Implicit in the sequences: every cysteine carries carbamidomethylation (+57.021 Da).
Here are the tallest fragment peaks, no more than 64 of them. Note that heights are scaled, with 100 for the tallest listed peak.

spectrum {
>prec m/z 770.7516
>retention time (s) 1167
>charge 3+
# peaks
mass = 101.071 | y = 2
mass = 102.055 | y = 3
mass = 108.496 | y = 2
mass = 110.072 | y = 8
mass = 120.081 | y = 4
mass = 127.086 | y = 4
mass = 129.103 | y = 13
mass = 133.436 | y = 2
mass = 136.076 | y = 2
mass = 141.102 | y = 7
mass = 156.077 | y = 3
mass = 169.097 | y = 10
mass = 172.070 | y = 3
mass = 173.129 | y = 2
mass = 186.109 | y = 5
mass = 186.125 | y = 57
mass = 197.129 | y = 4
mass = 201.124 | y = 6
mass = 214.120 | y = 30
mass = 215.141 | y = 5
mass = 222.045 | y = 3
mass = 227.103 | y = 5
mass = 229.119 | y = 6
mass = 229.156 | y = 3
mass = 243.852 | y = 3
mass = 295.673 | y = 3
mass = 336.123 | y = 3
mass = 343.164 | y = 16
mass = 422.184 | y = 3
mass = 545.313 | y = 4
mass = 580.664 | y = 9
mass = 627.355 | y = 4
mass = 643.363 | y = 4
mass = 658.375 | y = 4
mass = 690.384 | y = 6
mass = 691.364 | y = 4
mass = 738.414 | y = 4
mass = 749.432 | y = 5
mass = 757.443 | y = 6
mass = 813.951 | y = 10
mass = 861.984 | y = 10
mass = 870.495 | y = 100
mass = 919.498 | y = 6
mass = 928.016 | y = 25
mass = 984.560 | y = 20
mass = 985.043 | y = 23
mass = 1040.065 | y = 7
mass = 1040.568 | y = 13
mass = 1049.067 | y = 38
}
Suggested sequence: NVEIDPEIQKVKSREREQI
Estimated confidence: good, 90%
Formula: C98H168N30O34
Calculated mass: 2309.2339 Da
Bond coverage: 6 of 18
Protein match: Keratin, type II cytoskeletal 1 (KRT1, P04264)
Location: 166-184
Precursor neutral mass: 2309.233 Da
Residues the ladder does not order: N1-V2, P6-E7, I8-E15, R16-I19
Peak identities:
| m/z | ion |
|---|---|
| 870.50 | y14++ |
| 186.13 | a2+ |
| 1049.07 | y17++ |
| 214.12 | b2+ |
| 928.02 | y15++ |
| 984.56 | y16++ |
| 343.16 | b3+ |
| 1040.57 | y17-NH3++ |
| 861.98 | y14-NH3++ |
| 1040.07 | y17-H2O++ |
| 201.12 | VE-CO internal |
| 757.44 | y12++ |
| 919.50 | y15-NH3++ |
| 229.12 | VE internal |
| 227.10 | PE internal |
| 545.31 | y4+ |
| 102.06 | Imm-E |
| 101.07 | Imm-Q |

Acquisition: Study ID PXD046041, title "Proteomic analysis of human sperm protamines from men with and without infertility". Sample organism: Homo sapiens. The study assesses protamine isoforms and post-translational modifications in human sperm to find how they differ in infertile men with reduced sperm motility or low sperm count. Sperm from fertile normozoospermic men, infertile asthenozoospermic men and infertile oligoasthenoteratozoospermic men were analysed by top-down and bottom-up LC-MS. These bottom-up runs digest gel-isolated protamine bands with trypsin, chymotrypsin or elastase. Sample details: material: sperm; extract: acid-extracted protamines, gel bands of protamine 1 and 2. The enzyme used for digestion was chymotrypsin. Data acquired on Orbitrap Fusion Lumos.